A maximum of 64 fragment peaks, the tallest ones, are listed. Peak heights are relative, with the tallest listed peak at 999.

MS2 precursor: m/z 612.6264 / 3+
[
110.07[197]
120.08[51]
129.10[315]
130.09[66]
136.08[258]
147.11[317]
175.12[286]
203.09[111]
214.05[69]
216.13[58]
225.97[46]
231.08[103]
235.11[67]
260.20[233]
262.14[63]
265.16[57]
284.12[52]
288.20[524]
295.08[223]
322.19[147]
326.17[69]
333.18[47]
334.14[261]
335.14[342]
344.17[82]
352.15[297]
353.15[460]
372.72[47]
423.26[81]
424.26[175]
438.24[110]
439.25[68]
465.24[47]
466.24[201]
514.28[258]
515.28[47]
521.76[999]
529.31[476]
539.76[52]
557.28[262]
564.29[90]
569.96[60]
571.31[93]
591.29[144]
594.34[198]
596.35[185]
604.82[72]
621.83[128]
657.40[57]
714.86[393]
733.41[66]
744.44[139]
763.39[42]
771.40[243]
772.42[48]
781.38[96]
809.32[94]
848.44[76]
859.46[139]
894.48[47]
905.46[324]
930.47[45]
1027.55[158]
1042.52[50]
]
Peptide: M[Oxidation]M[Oxidation]LGETNPADSKPGSIR (confidence 99%)
Mods: oxidation on M1 and oxidation on M2
Molecular formula: C74H126N22O28S2
Monoisotopic mass: 1834.8553 Da
Precursor error: +1.1 ppm
Bond coverage: 11 of 16
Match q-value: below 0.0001
Observed mass: 1834.857 Da
Order not fixed by the main ion series: G4-E5, P8-A9, P13-S15
Peak assignments:
288.20: y2
529.31: y5
714.86: y14^2
175.12: y1
514.28: y10^2
771.40: y15^2
295.08: b2
1027.55: y10
859.46: y8
744.44: y7
621.83: y12^2
231.08: b2-CH4SO
809.32: b7
571.31: y11^2
344.17: b3-CH4SO
657.40: y6
265.16: y5^2
284.12: PAD internal
372.72: y7^2

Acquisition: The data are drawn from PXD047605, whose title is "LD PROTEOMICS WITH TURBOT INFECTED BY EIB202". Organism: Scophthalmus maximus. Recorded for this sample: material: liver lipid droplets; time: 48 hours post-injection; treatment: PBS injection (control). Digestion enzyme: trypsin. Setup: Q Exactive HF, HCD.